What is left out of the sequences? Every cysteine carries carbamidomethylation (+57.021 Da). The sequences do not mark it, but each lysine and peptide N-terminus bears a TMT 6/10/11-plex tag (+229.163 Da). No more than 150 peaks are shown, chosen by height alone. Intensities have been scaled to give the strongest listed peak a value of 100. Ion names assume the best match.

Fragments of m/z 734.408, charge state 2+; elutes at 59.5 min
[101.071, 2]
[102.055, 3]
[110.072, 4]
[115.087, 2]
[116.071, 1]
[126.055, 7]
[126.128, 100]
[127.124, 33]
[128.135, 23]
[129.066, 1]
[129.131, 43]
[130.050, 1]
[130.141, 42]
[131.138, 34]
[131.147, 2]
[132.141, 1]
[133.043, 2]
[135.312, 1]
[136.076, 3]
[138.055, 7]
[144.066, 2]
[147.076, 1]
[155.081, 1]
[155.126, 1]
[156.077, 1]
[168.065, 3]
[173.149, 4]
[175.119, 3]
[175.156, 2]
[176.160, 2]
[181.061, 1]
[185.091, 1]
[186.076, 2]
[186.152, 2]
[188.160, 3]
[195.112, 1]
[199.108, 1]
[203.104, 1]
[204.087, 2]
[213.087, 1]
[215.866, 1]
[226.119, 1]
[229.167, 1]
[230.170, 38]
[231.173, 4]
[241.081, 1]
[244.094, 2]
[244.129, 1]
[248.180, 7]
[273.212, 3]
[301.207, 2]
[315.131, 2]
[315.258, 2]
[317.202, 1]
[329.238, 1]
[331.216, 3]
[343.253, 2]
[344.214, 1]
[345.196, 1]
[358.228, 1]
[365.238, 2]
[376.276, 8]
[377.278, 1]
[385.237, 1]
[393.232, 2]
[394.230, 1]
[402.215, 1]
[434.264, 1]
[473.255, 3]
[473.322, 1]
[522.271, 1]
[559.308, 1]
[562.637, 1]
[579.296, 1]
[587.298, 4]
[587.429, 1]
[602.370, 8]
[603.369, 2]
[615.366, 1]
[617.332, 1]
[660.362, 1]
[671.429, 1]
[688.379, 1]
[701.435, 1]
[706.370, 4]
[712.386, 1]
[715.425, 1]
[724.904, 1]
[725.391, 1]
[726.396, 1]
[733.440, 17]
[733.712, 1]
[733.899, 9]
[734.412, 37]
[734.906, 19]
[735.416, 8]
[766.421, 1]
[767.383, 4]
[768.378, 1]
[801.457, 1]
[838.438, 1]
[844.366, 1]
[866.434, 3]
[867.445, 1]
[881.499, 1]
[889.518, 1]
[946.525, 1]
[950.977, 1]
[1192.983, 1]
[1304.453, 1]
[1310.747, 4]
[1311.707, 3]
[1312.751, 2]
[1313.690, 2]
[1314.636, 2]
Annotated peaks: 102.055 (imm. E); 126.128 (tag reporter); 127.124 (tag reporter); 128.135 (tag reporter); 129.131 (tag reporter); 130.141 (tag reporter); 131.138 (tag reporter); 131.147 (tag reporter); 132.141 (tag reporter isotope); 136.076 (imm. Y); 230.170 (whole tag); 231.173 (whole tag isotope); 365.238 (a1); 376.276 (y1); 377.278 (y1 isotope); 393.232 (b1); 522.271 (b2); 579.296 (b3); 602.370 (y3); 603.369 (y3 isotope); 701.435 (y4); 725.391 (precursor-H2O^2); 767.383 (b5); 866.434 (b6); 889.518 (y6); 946.525 (y7)
Shortlist: {"YEGSTVPEK": "98%"}
Molecular formula: C60[13C]8H108N12[15N]2O21
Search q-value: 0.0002
Protein's organism: Equus caballus
Precursor neutral mass: 1466.801 Da
Cleavage: one end was not made by the enzyme

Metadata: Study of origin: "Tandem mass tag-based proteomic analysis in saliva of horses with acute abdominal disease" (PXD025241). The sample comes from Equus caballus. Recorded for this sample: material: saliva; mixed conditions: acute abdominal disease and healthy horses with pooled internal standard. Digestion: trypsin. The data come from Q Exactive Plus.